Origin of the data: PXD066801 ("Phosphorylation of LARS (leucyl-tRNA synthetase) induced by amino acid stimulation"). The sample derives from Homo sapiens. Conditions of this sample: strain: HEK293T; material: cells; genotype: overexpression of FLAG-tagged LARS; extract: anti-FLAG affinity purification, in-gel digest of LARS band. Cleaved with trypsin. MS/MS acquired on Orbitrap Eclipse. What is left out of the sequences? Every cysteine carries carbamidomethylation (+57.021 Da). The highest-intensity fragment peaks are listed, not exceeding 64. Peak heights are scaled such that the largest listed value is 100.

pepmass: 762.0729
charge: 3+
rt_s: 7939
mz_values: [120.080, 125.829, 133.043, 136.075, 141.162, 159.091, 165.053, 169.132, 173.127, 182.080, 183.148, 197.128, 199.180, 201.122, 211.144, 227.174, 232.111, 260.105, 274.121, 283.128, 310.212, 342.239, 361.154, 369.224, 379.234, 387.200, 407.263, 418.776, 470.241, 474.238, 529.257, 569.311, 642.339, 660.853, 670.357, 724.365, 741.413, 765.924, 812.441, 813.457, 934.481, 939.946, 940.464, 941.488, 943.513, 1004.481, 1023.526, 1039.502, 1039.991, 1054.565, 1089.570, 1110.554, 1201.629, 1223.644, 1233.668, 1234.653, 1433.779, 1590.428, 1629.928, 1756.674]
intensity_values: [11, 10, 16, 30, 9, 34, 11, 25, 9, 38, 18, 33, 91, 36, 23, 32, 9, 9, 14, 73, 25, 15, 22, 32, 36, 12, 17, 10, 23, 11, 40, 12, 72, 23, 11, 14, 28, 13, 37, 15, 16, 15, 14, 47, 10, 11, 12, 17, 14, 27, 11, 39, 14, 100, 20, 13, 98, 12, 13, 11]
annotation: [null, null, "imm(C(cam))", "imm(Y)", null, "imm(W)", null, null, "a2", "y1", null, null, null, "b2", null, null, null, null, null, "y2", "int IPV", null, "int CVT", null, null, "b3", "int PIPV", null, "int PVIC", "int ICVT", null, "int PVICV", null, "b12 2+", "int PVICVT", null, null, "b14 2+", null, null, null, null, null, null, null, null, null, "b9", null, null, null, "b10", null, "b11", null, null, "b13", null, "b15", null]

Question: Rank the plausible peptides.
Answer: VTWLAETTHALPIPVICVTY (99%)